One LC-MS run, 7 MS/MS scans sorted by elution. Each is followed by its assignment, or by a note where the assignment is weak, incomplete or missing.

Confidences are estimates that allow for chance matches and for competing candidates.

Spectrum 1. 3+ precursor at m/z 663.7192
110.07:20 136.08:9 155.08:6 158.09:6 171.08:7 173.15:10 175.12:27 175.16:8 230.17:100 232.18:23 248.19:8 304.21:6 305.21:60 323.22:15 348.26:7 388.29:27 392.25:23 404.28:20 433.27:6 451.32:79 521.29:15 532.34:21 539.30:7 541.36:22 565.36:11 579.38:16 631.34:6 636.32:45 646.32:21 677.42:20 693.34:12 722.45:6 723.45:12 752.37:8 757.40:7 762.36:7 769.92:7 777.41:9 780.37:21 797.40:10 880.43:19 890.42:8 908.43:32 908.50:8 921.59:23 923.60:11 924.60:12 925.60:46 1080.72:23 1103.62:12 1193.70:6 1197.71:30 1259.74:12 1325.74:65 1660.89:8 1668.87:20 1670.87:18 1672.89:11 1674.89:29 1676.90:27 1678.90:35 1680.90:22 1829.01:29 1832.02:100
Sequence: [+304.2071]-SEN[+0.9840]GSQPTK[+304.2071]K[+304.2071] (99%)
Modified residues: a TMTpro tag on the N-terminus, deamidation on N3, a TMTpro tag on K9 and a TMTpro tag on K10; Formula: C67[13C]21H148N16[15N]6O28; Error: -0.1 ppm; Cleavages seen: 7 of 9; Order taken from the database: P7-K9
Matched peaks:
ion	m/z
intact tag	305.21
b1	392.25
y1	451.32
b2	521.29
y4++	541.36
b3	636.32
y7++	677.42
b4	693.34
a5	752.37
b5-H2O	762.36
b9++	769.92
b5	780.37
a6	880.43
b6-H2O	890.42
b6	908.43

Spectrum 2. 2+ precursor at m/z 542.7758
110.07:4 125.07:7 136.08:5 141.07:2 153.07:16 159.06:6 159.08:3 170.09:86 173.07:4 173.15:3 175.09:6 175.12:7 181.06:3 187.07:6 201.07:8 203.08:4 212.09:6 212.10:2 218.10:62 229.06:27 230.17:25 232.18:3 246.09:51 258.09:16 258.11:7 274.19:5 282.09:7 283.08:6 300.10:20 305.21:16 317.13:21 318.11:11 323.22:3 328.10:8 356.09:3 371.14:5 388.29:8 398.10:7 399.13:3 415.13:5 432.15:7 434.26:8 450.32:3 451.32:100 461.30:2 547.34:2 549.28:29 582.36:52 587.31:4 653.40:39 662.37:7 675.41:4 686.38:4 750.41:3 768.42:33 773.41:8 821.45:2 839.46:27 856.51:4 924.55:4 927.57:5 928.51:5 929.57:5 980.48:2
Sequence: NMADAMK[+304.2071] (98%)
Modified residues: a TMTpro tag on K7; Formula: C38[13C]7H78N10[15N]2O14S2; Error: -0.6 ppm; Cleavages seen: 5 of 6; Order taken from the database: N1-M2
Matched peaks:
ion	m/z
internal-AD-CO	159.08
internal-MA-CO	175.09
internal-AD	187.07
internal-MA	203.08
a2	218.10
b2-NH3	229.06
b2	246.09
internal-ADA	258.11
b3-NH3	300.10
intact tag	305.21
b3	317.13
internal-MAD	318.11
b4-NH3	415.13
b4	432.15
y1	451.32
y2	582.36
y3	653.40
y4-H2O	750.41
y4	768.42
y5-H2O	821.45
y5	839.46

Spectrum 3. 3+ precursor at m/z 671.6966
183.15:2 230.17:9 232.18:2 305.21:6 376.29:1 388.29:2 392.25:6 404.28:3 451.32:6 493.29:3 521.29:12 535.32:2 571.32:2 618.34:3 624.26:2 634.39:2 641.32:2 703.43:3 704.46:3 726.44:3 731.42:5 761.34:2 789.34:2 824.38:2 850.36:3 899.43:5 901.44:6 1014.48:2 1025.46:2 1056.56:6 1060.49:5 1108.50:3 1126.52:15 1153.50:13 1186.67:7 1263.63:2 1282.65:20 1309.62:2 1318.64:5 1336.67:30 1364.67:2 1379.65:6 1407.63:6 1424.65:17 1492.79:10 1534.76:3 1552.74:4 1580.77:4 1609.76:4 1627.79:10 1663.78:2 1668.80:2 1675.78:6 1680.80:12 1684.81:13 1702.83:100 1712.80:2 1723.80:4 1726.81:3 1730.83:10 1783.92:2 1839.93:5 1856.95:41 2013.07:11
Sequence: [+304.2071]-SEPIPESNEGPVK[+304.2071] and a sodium ion in place of a proton (+21.982 Da), position not fixed by the fragments (90%)
Matched peaks:
ion	m/z
intact tag	305.21
b1	392.25
y1	451.32
a2	493.29
b2	521.29
b3	618.34
a4	703.43
y4	704.46
b4	731.42
y7	1056.56
y9	1282.65
b9	1309.62
y11	1492.79
p	2013.07

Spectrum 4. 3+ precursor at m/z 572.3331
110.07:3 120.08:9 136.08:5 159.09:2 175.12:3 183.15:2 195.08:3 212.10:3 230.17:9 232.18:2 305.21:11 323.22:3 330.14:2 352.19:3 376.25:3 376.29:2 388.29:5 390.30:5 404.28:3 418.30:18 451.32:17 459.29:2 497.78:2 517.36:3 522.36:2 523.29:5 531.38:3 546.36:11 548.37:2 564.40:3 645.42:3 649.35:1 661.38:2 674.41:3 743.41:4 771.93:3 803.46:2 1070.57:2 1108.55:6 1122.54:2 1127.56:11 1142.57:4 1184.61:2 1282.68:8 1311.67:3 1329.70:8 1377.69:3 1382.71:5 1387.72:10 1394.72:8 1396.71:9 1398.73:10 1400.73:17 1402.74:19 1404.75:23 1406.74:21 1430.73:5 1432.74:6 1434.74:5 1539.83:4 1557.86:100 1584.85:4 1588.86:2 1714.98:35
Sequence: [+304.2071]-ILNPEEIEK[+304.2071], carrying a sodium ion in place of a proton (+21.982 Da) at an undetermined site (40%); else other (60%)
Matched peaks:
ion	m/z
intact tag	305.21
a1	390.30
b1	418.30
y1	451.32
b2	531.38
b3	645.42
y8++	649.35
y6	1070.57
y7	1184.61
p	1714.98

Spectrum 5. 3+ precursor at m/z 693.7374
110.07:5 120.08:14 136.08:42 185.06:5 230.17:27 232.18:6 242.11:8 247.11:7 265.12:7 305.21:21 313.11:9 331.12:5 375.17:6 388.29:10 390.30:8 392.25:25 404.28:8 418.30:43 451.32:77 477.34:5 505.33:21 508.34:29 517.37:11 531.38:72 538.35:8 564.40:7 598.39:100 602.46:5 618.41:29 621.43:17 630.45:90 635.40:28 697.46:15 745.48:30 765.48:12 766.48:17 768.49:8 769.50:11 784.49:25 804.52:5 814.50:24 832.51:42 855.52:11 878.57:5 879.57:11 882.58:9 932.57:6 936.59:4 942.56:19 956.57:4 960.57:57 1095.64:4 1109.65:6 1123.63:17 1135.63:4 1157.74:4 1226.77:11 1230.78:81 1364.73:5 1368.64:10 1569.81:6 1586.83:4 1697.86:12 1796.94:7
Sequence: [+304.2071]-ILVN[+0.9840]SQYTASVFK[+304.2071] (99%)
Modified residues: a TMTpro tag on the N-terminus, deamidation on N4 and a TMTpro tag on K13; Formula: C84[13C]14H157N17[15N]4O27; Error: -0.2 ppm; Cleavages seen: 12 of 12; Order taken from the database: none
Matched peaks:
ion	m/z
immonium F	120.08
immonium Y	136.08
internal-YT-H2O	247.11
internal-YT	265.12
intact tag	305.21
internal-N[+0.9840]SQ-H2O	313.11
internal-N[+0.9840]SQ	331.12
a1	390.30
b1	418.30
y1	451.32
b2	531.38
y2	598.39
a3	602.46
b3	630.45
y3	697.46
b4	745.48
y4-H2O	766.48
y4	784.49
a5	804.52
b5-H2O	814.50
b5	832.51
y5	855.52
a6	932.57
b6-H2O	942.56
y6	956.57
b6	960.57
a7	1095.64
b7	1123.63
b10-H2O	1364.73

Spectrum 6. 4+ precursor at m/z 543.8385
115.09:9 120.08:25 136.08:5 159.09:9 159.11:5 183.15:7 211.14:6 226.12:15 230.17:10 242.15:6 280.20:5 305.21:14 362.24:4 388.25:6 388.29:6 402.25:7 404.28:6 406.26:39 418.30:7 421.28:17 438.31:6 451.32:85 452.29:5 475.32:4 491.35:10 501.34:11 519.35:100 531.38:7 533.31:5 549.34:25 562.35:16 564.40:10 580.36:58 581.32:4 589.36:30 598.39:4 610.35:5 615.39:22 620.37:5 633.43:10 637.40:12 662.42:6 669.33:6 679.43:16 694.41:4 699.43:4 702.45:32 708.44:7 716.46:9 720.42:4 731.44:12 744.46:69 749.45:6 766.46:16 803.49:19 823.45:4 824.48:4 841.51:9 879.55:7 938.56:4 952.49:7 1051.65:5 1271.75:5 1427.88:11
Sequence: [+304.2071]-TIPQPPILQLSVEK[+304.2071] isolated at M+1 (99%)
Modified residues: a TMTpro tag on the N-terminus and a TMTpro tag on K14; Formula: C88[13C]14H173N19[15N]4O27; Cleavages seen: 11 of 13; Order taken from the database: P3-Q4, L8-Q9
Matched peaks:
ion	m/z
internal-IP-CO	183.15
internal-IP	211.14
internal-PQ	226.12
internal-LQ	242.15
intact tag	305.21
b1	406.26
internal-PPIL	421.28
y1	451.32
internal-PILQ	452.29
a2	491.35
b2-H2O	501.34
b2	519.35
internal-PQPPI	533.31
internal-PPILQ	549.34
y2-H2O	562.35
y2	580.36
b3-H2O	598.39
internal-PPILQL	662.42
y3	679.43
a4	716.46
b4	744.46
y4	766.46
b5-NH3	824.48
b5	841.51
y5	879.55
b6	938.56
b7	1051.65
y10	1427.88

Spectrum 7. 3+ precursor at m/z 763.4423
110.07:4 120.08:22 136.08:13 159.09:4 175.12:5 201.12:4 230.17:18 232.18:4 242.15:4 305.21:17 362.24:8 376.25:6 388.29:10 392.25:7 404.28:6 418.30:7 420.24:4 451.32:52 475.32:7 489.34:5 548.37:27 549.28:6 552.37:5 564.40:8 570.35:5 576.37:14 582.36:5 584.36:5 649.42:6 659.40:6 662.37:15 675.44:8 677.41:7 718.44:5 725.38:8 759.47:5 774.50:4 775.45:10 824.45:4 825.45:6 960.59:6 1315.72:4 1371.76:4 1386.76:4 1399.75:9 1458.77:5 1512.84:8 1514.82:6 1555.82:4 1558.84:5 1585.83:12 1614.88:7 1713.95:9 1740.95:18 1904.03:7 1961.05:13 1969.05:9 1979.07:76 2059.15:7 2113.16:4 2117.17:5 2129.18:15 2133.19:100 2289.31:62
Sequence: [+304.2071]-GLTVVQAFQELVEPK[+304.2071], carrying a sodium ion in place of a proton (+21.982 Da) at an undetermined site (90%)
Matched peaks:
ion	m/z
immonium F	120.08
intact tag	305.21
b1	362.24
y1	451.32
b2	475.32
y2	548.37
b3	576.37
y3-H2O	659.40
b4	675.44
y3	677.41
b5	774.50
y8	1315.72
a10	1371.76
y9	1386.76
b10	1399.75
b11	1512.84
y10	1514.82
b13	1740.95

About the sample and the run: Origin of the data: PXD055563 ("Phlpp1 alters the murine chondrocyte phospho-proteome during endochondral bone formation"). Sample origin: Mus musculus. Conditions of this sample: material: chondrocytes; extract: total protein (unenriched); fraction: 04. Protease: trypsin. The mass spectrometer used for acquisition was Orbitrap Fusion Lumos.